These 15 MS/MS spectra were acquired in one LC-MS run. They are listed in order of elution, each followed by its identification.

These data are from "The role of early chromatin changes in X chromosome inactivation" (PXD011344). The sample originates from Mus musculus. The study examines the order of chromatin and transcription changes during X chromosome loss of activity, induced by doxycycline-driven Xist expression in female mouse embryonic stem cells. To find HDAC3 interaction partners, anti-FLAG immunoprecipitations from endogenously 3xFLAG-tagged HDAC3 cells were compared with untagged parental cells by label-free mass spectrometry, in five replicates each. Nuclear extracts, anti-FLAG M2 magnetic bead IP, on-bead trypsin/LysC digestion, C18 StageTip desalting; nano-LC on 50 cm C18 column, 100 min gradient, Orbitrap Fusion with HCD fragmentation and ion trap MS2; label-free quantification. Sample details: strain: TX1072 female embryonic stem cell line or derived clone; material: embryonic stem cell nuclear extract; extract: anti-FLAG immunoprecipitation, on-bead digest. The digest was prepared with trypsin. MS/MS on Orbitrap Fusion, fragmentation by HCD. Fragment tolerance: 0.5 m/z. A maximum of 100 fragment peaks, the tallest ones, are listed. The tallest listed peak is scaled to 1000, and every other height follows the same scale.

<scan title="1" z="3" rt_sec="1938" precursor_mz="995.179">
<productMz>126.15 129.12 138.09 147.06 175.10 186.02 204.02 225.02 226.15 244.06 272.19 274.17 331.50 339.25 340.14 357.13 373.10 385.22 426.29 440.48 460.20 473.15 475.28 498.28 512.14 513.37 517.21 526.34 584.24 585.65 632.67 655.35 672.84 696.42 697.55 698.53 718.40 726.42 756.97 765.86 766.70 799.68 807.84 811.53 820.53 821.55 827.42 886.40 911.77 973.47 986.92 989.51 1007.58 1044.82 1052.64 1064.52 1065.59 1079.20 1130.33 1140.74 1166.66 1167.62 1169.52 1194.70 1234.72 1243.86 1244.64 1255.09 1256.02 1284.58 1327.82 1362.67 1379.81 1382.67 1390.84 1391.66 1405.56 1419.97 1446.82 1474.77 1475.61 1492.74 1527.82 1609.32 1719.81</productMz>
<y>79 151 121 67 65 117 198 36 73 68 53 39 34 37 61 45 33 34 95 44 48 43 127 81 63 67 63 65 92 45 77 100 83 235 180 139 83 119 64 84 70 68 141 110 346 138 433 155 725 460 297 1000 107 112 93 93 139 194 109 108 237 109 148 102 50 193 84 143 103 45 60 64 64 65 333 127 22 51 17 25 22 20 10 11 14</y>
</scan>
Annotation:
147.06 y1 +K
475.28 y4 +SQL
718.40 y6 +QD
1065.59 y9 +TFV
1194.70 y10 +E
1379.81 y12 +GK
811.53 y14²⁺ +NQ
1079.20 y19²⁺
385.22 b3 +REV
655.35 b6 +AQA
726.42 b7 +A
827.42 b8 +T
1052.64 b10 +PQ
1166.66 b11 +N
1255.09 b23²⁺
672.84 b13-H2O²⁺
886.40 b17-H2O²⁺
129.12 a1 or y1-H2O
584.24 b5 or b11²⁺
989.51 precursor-H2O³⁺
1167.62 b11 isotope
Match: REVAQAATPQNPVNQGKETFVQDSQLK
Confidence: almost certain, 99%

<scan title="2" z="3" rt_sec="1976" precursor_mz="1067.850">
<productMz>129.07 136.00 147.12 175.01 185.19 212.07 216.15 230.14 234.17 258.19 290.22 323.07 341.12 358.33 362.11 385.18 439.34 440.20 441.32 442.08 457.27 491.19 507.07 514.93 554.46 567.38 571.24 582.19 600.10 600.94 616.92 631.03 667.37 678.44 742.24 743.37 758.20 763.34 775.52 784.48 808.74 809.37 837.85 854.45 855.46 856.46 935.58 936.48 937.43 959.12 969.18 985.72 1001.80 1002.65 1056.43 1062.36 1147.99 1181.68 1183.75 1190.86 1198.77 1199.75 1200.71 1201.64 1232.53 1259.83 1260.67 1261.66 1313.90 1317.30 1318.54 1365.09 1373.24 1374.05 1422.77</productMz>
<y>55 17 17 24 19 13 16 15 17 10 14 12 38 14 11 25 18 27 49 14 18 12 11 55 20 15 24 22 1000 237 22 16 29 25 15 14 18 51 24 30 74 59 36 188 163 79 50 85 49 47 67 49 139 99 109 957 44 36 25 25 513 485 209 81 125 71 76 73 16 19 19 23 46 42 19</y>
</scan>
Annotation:
763.34 y7
1232.53 y12
616.92 y12²⁺
808.74 y16²⁺
1259.83 y24²⁺
1373.24 y26²⁺ +NI
571.24 b5
129.07 y1-H2O
341.12 b3-NH3
Match: QTQVNISHLEGYSKPEGTPVSADGSQEQSK
Confidence: almost certain, 99%

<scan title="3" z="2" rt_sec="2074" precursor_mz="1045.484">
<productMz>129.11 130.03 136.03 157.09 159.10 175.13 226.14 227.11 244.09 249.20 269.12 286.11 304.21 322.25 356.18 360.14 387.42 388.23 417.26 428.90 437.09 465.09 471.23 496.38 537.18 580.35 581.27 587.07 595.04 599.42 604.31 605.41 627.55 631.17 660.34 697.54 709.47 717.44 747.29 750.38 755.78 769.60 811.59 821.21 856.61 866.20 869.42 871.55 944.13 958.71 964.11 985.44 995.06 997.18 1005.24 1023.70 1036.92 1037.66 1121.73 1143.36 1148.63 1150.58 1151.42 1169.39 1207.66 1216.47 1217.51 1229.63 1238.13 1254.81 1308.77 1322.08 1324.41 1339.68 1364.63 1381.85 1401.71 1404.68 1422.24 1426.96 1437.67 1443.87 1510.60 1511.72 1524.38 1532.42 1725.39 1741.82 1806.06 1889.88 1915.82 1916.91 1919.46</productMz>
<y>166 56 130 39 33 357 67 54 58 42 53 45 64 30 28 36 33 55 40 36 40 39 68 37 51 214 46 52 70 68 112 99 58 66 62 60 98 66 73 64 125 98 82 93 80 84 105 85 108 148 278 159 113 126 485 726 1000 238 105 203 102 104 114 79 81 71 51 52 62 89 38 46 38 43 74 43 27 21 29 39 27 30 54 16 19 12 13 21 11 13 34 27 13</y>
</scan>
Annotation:
175.13 y1 +R
417.26 y3 +IE
580.35 y4 +Y
709.47 y5 +E
1207.66 y9
604.31 y9²⁺
856.61 y14²⁺
995.06 y17²⁺ +GYG
159.10 b2 +TG
322.25 b3 +Y
1510.60 b14
755.78 b14²⁺
1915.82 b17 +YIE
958.71 b17²⁺
157.09 y1-H2O
286.11 y2-H2O
866.20 b9-NH3
1150.58 b11-H2O
1151.42 b11-NH3
1364.63 b13-NH3
1036.92 precursor-H2O²⁺
136.03 imm. Y
581.27 y4 isotope
1511.72 b14 isotope
1916.91 b17 isotope
Match: TGYGGGFNERENVEYIER
Confidence: almost certain, 99%

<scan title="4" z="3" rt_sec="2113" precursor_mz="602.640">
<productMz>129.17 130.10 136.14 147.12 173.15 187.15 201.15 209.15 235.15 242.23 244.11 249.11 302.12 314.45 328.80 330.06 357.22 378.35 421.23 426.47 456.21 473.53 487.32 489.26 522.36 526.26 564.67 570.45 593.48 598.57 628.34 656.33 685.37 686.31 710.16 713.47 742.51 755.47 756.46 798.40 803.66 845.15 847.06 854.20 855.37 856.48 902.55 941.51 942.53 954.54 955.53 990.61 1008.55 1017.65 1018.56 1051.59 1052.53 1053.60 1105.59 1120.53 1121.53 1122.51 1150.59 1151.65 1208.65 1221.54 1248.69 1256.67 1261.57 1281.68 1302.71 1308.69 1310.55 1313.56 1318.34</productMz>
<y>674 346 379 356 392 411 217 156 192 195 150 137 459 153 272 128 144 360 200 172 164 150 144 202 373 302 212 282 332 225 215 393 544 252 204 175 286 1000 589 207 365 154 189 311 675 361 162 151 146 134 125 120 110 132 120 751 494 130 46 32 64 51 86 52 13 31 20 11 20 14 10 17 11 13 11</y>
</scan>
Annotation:
147.12 y1 +K
522.36 y5
685.37 y6 +Y
798.40 y7 +L
855.37 y8 +G
954.54 y9 +V
1051.59 y10 +P
526.26 y10²⁺
1150.59 y11 +V
487.32 y14³⁺ +NGH
803.66 y15²⁺ +M[Oxidation]
854.20 y16²⁺ +T
201.15 b2 +VT
656.33 b6
328.80 b6²⁺
755.47 b7 +V
378.35 b7²⁺
1008.55 b10 +PVG
1121.53 b11 +L
129.17 y1-H2O
845.15 y16-H2O²⁺
173.15 a2
628.34 a6
136.14 imm. Y
686.31 y6 isotope
756.46 b7 isotope
856.48 y8 isotope
1052.53 y10 isotope
1122.51 b11 isotope
1151.65 y11 isotope
Match: VTM[Oxidation]NGHVPVGLYGNGFK
Confidence: almost certain, 99%

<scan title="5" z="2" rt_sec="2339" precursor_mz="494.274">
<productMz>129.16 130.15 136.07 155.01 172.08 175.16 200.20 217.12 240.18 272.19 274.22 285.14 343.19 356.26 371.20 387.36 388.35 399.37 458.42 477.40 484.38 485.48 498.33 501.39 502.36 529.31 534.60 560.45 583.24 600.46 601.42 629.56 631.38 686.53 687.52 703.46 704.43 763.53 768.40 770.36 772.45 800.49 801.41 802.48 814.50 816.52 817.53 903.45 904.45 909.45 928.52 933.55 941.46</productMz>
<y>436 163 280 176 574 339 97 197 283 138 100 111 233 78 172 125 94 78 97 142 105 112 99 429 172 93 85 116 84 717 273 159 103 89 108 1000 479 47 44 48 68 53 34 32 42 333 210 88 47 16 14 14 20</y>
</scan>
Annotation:
175.16 y1 +R
274.22 y2 +V
387.36 y3 +L
501.39 y4 +N
600.46 y5 +V
703.46 y6 +C
816.52 y7 +L
172.08 b2 +GN
285.14 b3 +L
484.38 y4-NH3
155.01 b2-NH3
371.20 b4-NH3
583.24 b6-H2O
485.48 precursor-H2O²⁺
502.36 y4 isotope
704.43 y6 isotope
817.53 y7 isotope
Match: GNLCVNLVR
Confidence: almost certain, 99%

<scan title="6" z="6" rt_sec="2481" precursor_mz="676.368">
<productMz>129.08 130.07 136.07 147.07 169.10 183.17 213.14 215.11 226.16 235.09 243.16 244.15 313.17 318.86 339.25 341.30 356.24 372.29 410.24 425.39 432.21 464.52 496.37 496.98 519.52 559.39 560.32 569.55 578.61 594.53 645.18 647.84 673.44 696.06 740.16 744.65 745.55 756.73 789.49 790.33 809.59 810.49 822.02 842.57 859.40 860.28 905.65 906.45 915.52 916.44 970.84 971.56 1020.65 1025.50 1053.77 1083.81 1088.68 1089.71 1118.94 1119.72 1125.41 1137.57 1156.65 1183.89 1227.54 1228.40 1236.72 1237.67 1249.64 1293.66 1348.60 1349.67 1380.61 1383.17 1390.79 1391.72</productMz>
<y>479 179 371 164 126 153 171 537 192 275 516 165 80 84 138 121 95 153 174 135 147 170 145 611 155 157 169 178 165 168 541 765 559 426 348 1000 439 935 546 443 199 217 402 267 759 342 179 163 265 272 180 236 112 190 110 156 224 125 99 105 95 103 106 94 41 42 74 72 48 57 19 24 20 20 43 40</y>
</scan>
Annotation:
147.07 y1 +K
372.29 y3 +PQ
1025.50 y9
1156.65 y10 +M
1293.66 y11 +H
1390.79 y12 +P
696.06 y12²⁺
744.65 y13²⁺ +P
1083.81 y20²⁺
789.49 y22³⁺ +KA
859.40 y24³⁺ +PI
243.16 b2 +IE
356.24 b3 +I
740.16 b13²⁺
1380.61 b26²⁺
129.08 y1-H2O
215.11 a2
673.44 precursor-H2O⁶⁺
136.07 imm. Y
1391.72 y12 isotope
Match: IEIAQKHPDIYAVPIKAPKPDAGLPPHMSSRPPEPQK
Confidence: almost certain, 98%

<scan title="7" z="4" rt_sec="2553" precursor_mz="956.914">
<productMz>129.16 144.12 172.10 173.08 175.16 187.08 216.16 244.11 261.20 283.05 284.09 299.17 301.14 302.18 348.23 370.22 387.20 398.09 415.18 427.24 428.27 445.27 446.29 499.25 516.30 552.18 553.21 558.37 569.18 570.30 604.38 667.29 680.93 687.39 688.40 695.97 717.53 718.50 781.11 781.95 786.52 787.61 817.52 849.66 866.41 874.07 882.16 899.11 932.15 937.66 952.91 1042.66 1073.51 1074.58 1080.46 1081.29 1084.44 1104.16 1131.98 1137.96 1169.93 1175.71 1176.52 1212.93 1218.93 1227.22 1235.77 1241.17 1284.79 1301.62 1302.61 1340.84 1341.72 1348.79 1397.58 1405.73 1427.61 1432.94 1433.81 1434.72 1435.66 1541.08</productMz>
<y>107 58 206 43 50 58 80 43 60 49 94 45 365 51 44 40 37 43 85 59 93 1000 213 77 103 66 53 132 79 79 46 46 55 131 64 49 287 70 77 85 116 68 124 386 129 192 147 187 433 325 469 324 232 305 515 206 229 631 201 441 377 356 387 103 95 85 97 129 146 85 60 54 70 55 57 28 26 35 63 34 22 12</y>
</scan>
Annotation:
261.20 y2 +NK
348.23 y3 +S
445.27 y4 +P
558.37 y5 +I
687.39 y6 +E
786.52 y7 +V
1073.51 y10 +DGD
1301.62 y12 +EV
899.11 y25³⁺
1080.46 y30³⁺
1104.16 y31³⁺ +A
1137.96 y32³⁺ +T
1175.71 y33³⁺ +N
1218.93 y34³⁺ +E
172.10 b2 +NG
301.14 b3 +E
415.18 b4 +N
516.30 b5 +T
1227.22 b35³⁺
129.16 y1-H2O
244.11 y2-NH3
427.24 y4-H2O
428.27 y4-NH3
283.05 b3-H2O
284.09 b3-NH3
398.09 b4-NH3
499.25 b5-NH3
569.18 b6-H2O
570.30 b6-NH3
144.12 a2
387.20 a4
446.29 y4 isotope
688.40 y6 isotope
787.61 y7 isotope
1302.61 y12 isotope
Match: NGENTANGEENGAHTIANNHTDMMEVDGDVEIPSNK
Confidence: almost certain, 99%

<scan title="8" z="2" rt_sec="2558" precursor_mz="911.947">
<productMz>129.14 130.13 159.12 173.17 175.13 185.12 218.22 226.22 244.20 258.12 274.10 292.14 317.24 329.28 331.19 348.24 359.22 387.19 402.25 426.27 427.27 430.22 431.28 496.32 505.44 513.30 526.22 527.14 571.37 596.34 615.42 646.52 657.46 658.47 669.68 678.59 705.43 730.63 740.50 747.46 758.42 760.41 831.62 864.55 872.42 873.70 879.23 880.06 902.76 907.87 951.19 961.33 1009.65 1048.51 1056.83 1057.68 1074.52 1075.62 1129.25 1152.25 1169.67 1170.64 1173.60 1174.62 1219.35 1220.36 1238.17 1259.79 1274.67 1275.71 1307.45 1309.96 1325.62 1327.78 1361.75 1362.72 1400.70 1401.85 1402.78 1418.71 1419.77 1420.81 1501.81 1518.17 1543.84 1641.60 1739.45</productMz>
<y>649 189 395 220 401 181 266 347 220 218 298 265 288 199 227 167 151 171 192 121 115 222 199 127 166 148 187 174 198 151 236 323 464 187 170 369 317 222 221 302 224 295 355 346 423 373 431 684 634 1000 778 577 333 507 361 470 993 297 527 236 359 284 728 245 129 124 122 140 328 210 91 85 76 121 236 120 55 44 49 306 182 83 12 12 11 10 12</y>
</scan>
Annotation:
218.22 y2 +AK
317.24 y3 +V
430.22 y4 +I
646.52 y6 +ES
760.41 y7 +N
831.62 y8 +A
1074.52 y10 +DQ
1173.60 y11 +V
1274.67 y12 +T
1361.75 y13 +S
1418.71 y14 +G
292.14 b3 +TCS
129.14 y1-H2O
1400.70 y14-H2O
274.10 b3-H2O
387.19 b4-H2O
902.76 precursor-H2O²⁺
1075.62 y10 isotope
1174.62 y11 isotope
1275.71 y12 isotope
1362.72 y13 isotope
1401.85 y14-H2O isotope
1419.77 y14 isotope
Match: TCSIGSTVDQANESIVAK
Confidence: almost certain, 99%

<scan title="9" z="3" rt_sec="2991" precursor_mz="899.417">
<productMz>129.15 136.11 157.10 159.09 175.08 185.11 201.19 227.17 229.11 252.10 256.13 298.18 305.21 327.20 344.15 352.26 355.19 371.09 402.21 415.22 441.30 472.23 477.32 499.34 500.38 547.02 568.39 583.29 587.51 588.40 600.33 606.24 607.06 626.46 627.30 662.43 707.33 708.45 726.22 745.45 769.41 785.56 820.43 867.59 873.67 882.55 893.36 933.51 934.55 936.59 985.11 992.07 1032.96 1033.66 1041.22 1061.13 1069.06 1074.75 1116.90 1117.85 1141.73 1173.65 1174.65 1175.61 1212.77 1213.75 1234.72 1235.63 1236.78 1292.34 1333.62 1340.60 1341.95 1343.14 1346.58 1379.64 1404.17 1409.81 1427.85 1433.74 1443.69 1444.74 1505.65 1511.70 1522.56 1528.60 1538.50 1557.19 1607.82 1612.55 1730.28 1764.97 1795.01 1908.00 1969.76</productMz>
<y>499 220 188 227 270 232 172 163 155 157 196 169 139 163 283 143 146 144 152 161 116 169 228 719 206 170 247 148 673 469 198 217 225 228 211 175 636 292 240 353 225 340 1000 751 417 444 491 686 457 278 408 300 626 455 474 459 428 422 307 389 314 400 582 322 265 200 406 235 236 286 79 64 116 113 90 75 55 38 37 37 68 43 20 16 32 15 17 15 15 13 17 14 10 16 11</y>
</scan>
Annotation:
305.21 y3 +SAK
477.32 y5 +GD
606.24 y6 +E
707.33 y7 +T
820.43 y8 +L
933.51 y9 +I
1379.64 y13
1141.73 y22²⁺
1234.72 y24²⁺ +DA
1292.34 y25²⁺ +D
229.11 b2 +LD
344.15 b3 +D
415.22 b4 +A
882.55 b17²⁺
129.15 y1-H2O
402.21 y4-H2O
873.67 b17-H2O²⁺
201.19 a2 or y2-NH3
893.36 precursor-H2O³⁺
708.45 y7 isotope
934.55 y9 isotope
Match: LDDANDAGSRNSTECTLILTEGDSAK
Confidence: highly likely, 90%

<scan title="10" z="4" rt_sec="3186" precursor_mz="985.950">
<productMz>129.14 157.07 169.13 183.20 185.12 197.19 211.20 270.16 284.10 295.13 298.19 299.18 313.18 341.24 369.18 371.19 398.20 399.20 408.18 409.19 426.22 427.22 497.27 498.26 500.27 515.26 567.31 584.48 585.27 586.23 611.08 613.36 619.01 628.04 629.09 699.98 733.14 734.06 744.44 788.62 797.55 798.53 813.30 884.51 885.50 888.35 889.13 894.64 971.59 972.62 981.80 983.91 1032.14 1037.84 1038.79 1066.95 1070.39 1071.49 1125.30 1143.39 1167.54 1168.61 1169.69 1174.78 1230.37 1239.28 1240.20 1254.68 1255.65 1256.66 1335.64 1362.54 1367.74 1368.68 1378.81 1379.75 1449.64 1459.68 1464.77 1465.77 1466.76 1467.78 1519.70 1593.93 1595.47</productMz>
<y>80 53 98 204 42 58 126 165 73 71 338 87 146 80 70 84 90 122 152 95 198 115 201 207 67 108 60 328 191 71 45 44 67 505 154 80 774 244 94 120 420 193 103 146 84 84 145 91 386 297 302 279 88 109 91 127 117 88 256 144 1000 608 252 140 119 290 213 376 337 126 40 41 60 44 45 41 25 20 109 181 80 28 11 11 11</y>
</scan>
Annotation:
399.20 y3 +HDK
500.27 y4 +T
613.36 y5 +L
797.55 y7 +PS
884.51 y8 +S
971.59 y9 +S
1070.39 y10 +V
1167.54 y11 +P
584.48 y11²⁺
1254.68 y12 +S
628.04 y12²⁺
1367.74 y13 +I
1464.77 y14 +P
733.14 y14²⁺
1593.93 y15 +E
1037.84 y31³⁺
1066.95 y32³⁺ +S
515.26 b6
744.44 b8 +ND
1125.30 b24²⁺
1174.78 b25²⁺ +V
1239.28 b26²⁺ +E
129.14 y1-H2O
169.13 b2-H2O
313.18 b4-H2O
426.22 b5-H2O
497.27 b6-H2O
813.30 b9-H2O
1378.81 b29-H2O²⁺
798.53 y7 isotope
885.50 y8 isotope
972.62 y9 isotope
1071.49 y10 isotope
1168.61 y11 isotope
1255.65 y12 isotope
1368.68 y13 isotope
Match: EGGSLANDSPGDGYHSGAGYSPDGVEPISPVSSPSLTHDK
Confidence: almost certain, 99%

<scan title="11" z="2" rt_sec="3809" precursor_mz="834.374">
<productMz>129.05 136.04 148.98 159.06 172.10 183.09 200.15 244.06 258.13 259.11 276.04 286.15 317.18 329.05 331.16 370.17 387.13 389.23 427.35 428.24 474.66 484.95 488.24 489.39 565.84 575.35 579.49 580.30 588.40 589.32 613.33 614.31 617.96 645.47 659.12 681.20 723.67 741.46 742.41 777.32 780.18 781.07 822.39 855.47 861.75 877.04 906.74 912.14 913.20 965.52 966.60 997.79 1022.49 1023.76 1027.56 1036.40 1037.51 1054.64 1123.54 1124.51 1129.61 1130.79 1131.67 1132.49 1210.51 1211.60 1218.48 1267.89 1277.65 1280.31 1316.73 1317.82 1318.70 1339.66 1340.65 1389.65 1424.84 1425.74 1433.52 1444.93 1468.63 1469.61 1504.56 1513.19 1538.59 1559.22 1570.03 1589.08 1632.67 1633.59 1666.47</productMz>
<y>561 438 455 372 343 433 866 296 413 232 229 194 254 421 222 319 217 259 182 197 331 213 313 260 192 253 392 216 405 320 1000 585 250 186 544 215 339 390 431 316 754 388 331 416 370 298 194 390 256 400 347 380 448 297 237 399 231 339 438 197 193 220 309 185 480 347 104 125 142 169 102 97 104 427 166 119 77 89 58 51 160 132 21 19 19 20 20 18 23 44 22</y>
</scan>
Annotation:
276.04 y2 +EK
389.23 y3 +L
575.35 y4 +W
965.52 y7 +MMQ
1036.40 y8 +A
1123.54 y9 +S
1210.51 y10 +S
1339.66 y11 +E
1468.63 y12 +E
200.15 b2 +AQ
329.05 b3 +E
129.05 y1-H2O
183.09 b2-NH3
1504.56 b13-NH3
172.10 a2
159.06 imm. W
1037.51 y8 isotope
1124.51 y9 isotope
1211.60 y10 isotope
1340.65 y11 isotope
1469.61 y12 isotope
Match: AQEESSAMMQWLEK
Confidence: almost certain, 99%

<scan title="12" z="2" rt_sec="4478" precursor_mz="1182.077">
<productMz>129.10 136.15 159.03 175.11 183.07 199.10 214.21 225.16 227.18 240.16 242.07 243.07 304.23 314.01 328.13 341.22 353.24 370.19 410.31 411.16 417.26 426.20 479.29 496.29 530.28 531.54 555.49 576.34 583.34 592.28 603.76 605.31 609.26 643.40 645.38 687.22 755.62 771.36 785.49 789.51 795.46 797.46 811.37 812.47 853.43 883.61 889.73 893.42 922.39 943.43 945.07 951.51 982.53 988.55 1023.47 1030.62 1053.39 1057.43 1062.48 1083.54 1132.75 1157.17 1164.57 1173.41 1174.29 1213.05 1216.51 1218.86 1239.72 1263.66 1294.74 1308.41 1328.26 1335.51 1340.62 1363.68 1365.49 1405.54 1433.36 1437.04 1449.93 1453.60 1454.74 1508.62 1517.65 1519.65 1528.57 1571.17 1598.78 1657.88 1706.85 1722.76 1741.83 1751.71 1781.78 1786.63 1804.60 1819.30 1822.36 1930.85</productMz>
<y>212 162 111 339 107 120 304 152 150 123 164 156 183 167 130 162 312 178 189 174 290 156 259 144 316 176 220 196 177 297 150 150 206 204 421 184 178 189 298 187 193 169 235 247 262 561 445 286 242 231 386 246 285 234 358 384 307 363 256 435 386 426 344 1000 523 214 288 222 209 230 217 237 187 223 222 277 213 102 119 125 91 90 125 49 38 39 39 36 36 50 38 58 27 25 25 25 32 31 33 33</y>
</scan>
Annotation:
175.11 y1 +R
304.23 y2 +E
417.26 y3 +L
530.28 y4 +L
645.38 y5 +D
943.43 y8 +GQI
1030.62 y9 +S
1363.68 y12 +TMT
242.07 b2 +QL
370.19 b3 +Q
225.16 b2-NH3
353.24 b3-NH3
410.31 b4-NH3
496.29 b5-H2O
609.26 b6-H2O
853.43 b8-H2O
982.53 b9-H2O
1083.54 b10-H2O
214.21 a2
1173.41 precursor-H2O²⁺
Match: QLQGSIEDETMTSGQIDLLER
Confidence: almost certain, 99%

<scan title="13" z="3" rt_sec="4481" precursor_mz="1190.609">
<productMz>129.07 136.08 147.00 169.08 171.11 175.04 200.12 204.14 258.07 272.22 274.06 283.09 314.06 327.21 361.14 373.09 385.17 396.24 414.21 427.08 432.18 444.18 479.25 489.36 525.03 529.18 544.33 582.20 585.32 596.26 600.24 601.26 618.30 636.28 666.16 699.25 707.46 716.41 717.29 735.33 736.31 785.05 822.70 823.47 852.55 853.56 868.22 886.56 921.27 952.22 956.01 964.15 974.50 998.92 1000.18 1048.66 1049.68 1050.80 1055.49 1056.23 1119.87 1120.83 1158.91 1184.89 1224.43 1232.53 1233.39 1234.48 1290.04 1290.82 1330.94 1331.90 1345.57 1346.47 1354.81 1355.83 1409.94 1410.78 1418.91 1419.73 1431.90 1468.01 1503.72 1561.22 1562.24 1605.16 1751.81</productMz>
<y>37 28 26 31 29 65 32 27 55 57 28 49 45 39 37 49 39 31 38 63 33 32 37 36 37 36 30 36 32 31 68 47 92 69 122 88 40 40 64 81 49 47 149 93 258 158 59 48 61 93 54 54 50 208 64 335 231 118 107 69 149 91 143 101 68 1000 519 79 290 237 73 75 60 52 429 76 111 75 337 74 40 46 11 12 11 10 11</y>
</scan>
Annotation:
272.22 y2 +PR
385.17 y3 +L
585.32 y5 +SL
852.55 y8 +PAV
1048.66 y10 +PV
525.03 y10²⁺
1330.94 y13 +PGQ
1431.90 y14 +T
716.41 y14²⁺
822.70 y16²⁺ +PD
998.92 y19²⁺ +RPV
1055.49 y20²⁺ +L
1119.87 y21²⁺ +E
1232.53 y23²⁺ +PQ
1290.04 y24²⁺ +D
1468.01 y27²⁺ +VQE
636.28 b7
735.33 b8 +V
964.15 b18²⁺
1158.91 y11-H2O
258.07 b3-H2O
618.30 b7-H2O
717.29 b8-H2O
974.50 b10-H2O
147.00 a2
479.25 a6
666.16 y13²⁺ or y19³⁺
1184.89 precursor-H2O³⁺
736.31 b8 isotope
853.56 y8 isotope
1049.68 y10 isotope
1331.90 y13 isotope
Match: SSTSSGEVQEDPQELRPVPDTPGQPVPAVSLLPR
Confidence: almost certain, 99%

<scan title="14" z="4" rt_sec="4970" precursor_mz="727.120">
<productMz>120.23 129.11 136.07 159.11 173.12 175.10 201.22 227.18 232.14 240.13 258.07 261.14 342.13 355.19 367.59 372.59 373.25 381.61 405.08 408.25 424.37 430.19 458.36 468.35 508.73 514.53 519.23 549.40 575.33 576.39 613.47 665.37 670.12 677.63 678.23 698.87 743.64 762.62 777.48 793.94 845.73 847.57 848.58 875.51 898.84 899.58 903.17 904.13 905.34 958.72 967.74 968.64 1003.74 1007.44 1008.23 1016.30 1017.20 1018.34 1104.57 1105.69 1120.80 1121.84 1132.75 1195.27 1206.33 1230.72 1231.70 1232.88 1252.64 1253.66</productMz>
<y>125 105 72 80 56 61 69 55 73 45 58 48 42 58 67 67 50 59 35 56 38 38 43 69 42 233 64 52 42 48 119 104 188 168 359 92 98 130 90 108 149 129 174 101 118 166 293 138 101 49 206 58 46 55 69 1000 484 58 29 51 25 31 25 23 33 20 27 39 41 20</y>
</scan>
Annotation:
175.10 y1 +R
430.19 y3 +RV
549.40 y9²⁺
613.47 y10²⁺ +Q
670.12 y11²⁺ +I
743.64 y12²⁺ +F
793.94 y13²⁺ +T
845.73 y14²⁺ +C
903.17 y15²⁺ +D
967.74 y16²⁺ +E
1016.30 y17²⁺ +P
258.07 b2 +EK
355.19 b3 +P
665.37 b5 +YF
762.62 b6 +P
875.51 b7 +I
240.13 b2-H2O
847.57 a7
120.23 imm. F
136.07 imm. Y
Match: EKPYFPIPEDCTFIQNVPLEDRVR
Confidence: almost certain, 99%

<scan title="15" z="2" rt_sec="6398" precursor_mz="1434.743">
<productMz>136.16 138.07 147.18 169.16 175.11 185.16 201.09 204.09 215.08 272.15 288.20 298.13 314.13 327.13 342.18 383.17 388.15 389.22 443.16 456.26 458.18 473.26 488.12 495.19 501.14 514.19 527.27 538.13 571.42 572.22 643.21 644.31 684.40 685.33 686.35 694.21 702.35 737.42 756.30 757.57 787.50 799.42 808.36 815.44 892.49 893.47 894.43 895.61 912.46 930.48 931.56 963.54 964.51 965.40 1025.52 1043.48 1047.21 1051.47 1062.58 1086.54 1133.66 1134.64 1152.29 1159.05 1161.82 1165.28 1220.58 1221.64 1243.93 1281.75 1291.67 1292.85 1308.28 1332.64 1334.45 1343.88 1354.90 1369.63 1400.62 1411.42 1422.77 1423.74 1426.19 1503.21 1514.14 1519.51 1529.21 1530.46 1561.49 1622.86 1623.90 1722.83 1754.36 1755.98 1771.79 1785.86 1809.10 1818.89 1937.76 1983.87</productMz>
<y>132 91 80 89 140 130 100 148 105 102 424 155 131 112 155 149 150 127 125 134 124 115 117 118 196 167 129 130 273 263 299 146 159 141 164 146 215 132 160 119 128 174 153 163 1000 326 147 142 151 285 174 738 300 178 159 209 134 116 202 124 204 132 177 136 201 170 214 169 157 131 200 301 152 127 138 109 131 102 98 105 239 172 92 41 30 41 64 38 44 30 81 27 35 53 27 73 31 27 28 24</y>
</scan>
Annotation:
175.11 y1 +R
288.20 y2 +L
892.49 y8
963.54 y9 +A
1062.58 y10 +V
1133.66 y11 +A
1220.58 y12 +S
1291.67 y13 +A
1422.77 y14 +M
1622.86 y16 +SI
1809.10 y18 +SV
314.13 b3 +LIS
1043.48 b10-NH3
443.16 y4-NH3 or b4-H2O
136.16 imm. Y
893.47 y8 isotope
964.51 y9 isotope
1134.64 y11 isotope
1221.64 y12 isotope
1423.74 y14 isotope
Match: LISFSPTVNTSVSIMASAVAPTYAGDLR
Confidence: highly likely, 90%